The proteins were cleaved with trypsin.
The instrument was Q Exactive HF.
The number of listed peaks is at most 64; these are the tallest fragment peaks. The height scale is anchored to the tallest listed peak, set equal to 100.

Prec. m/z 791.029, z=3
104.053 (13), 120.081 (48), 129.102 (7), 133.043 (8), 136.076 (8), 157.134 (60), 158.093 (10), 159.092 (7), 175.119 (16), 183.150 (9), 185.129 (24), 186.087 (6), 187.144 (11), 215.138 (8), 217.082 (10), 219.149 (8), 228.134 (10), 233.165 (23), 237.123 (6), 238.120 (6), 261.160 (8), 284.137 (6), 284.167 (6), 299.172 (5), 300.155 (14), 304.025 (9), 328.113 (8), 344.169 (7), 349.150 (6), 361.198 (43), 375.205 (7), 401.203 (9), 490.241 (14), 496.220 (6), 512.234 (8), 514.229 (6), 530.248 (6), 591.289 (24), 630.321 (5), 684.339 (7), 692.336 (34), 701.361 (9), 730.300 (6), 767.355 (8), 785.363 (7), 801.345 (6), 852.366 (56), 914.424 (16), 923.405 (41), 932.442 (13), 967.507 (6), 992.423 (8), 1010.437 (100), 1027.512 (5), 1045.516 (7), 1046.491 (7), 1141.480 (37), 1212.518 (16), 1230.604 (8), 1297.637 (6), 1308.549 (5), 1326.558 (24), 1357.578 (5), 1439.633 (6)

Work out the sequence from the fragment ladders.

At charge 3+, a precursor m/z of 791.029 gives a neutral mass of 2370.065 Da.

y series from the C-terminal end, starting value H2O + H+ (19.018):
y1 175.119: +156.101 = R
y2 361.198: +186.079 = W
y3 490.241: +129.043 = E
y4 591.289: +101.048 = T
y5 692.336: +101.047 = T
y6 852.366: +160.030 = C(+57.02)
y7 923.405: +71.039 = A
y8 1010.437: +87.032 = S
y9 1141.480: +131.043 = M
y10 1212.518: +71.038 = A
y11 1326.558: +114.040 = N
y12 1439.633: +113.075 = L/I
Last y -> MH+ (whole peptide): 931.44 = unidentified residues

The b series is read from the N-terminus and starts from a proton (1.007):
b2 185.129: +184.122 = a gap that fits A + L/I (order open)
b3 300.155: +115.026 = D
b4 401.203: +101.048 = T
b5 530.248: +129.045 = E
b(n) 785.363: +255.115 = unidentified residues
b(n) 932.442: +147.079 = F
b(n) 1045.516: +113.074 = L/I
b(n) 1230.604: +185.088 = a gap that fits A + N, or G + Q (order open)

Sequence with mass gaps: <gap 184.122>DTE<gap 255.115>FLNAMSAC[+57.0215]TTEWR. Leu and Ile weigh the same, so both are written L.

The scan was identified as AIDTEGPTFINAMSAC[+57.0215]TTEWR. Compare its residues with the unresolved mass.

The gap of 184.122 is AI, calculated 184.121.
The gap of 255.115 is GPT, calculated 255.122.
Its calculated mass is 2370.062 Da, and the precursor gives 2370.065.

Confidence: high, 99%
Marked peaks: 1010.437: y8, 157.134: a2, 852.366: y6, 120.081: imm(F), 361.198: y2, 923.405: y7, 1141.480: y9, 692.336: y5, 185.129: b2, 591.289: y4, 1326.558: y11, 233.165: internal-FI-CO, 1212.518: y10, 914.424: b9-H2O, 175.119: y1, 300.155: b3, 490.241: y3, 104.053: imm(M), 932.442: b9, 217.082: internal-DT, 228.134: internal-IN, 158.093: y1-NH3, 401.203: b4, 261.160: internal-FI, 767.355: b8-H2O, 992.423: y8-H2O, 133.043: imm(C(cam)), 1230.604: b12, 512.234: b5-H2O, 785.363: b8, 1045.516: b10, 375.205: internal-FIN, 159.092: imm(W), 344.169: y2-NH3, 1439.633: y12, 530.248: b5, 186.087: internal-NA, 1308.549: y11-H2O, 299.172: internal-INA, 1027.512: b10-H2O